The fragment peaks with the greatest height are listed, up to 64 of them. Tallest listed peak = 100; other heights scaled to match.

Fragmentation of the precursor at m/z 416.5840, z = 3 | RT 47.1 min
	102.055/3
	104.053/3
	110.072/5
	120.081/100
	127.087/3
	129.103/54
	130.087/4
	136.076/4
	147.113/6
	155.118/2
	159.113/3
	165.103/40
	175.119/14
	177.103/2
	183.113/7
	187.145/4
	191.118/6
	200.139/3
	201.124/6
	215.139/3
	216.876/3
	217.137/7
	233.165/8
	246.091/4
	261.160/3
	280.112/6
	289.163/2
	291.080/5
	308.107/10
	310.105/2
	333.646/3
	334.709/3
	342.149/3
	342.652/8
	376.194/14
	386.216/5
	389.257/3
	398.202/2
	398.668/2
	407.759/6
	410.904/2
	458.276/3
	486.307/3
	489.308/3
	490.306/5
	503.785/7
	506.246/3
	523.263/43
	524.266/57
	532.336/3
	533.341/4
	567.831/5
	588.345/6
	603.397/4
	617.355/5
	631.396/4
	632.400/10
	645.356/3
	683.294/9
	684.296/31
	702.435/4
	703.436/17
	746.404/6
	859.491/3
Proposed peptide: LKFLEENKVK - 99%
Elemental formula: C58H98N14O16
Matched intensity: 32%
Bonds covered: 6 of 9
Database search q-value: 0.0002
Observed mass: 1246.730 Da
Order not fixed by the main ion series: E6-V9
Labelled peaks: 147.113 (y1), 617.355 (y5), 746.404 (y6), 859.491 (y7), 503.785 (y8^2+), 567.831 (y9^2+), 389.257 (b3), 129.103 (y1-18), 130.087 (y1-17), 410.904 (p-17^3+), 102.055 (Imm-E), 120.081 (Imm-F)

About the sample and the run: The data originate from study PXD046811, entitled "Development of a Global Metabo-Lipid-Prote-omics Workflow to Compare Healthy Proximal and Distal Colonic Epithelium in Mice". Organism of origin: Mus musculus. For digestion, trypsin was used. Spectra were acquired by HCD fragmentation; the instrument was Q Exactive HF-X.